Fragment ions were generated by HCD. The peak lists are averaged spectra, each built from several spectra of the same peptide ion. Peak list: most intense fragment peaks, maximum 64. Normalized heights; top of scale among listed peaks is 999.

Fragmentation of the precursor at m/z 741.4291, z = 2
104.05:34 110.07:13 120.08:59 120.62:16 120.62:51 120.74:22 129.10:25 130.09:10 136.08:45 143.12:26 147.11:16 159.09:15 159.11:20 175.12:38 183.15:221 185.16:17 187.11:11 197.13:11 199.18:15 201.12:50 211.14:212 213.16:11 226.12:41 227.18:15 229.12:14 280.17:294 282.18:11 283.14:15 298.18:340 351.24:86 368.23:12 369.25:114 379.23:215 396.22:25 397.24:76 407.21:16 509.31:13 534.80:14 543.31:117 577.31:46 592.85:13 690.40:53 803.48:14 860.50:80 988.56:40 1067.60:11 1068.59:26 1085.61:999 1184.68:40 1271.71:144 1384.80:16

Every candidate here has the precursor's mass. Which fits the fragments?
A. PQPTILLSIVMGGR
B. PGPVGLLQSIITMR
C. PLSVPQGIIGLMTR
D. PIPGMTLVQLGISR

C, namely PLSVPQGIIGLMTR. Matched b and y ions: 3 for A, 3 for B, 16 for C and 4 for D.

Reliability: 0.99
Fragment ions:
imm M: 104.05
internal SV-CO: 159.11
y1: 175.12
a2: 183.15
internal SV: 187.11
internal VP: 197.13
internal II-CO: 199.18
internal LS: 201.12
b2: 211.14
internal PQ: 226.12
internal II: 227.18
b3-H2O: 280.17
internal PQG: 283.14
b3: 298.18
a4: 369.25
b4-H2O: 379.23
internal PQGI: 396.22
b4: 397.24
y3: 407.21
internal PQGII: 509.31
y10-NH3^2: 534.80
y10^2: 543.31
y5: 577.31
y11^2: 592.85
y6: 690.40
y7: 803.48
y8: 860.50
y9: 988.56
y10-H2O: 1067.60
y10-NH3: 1068.59
y10: 1085.61
y11: 1184.68
y12: 1271.71
y13: 1384.80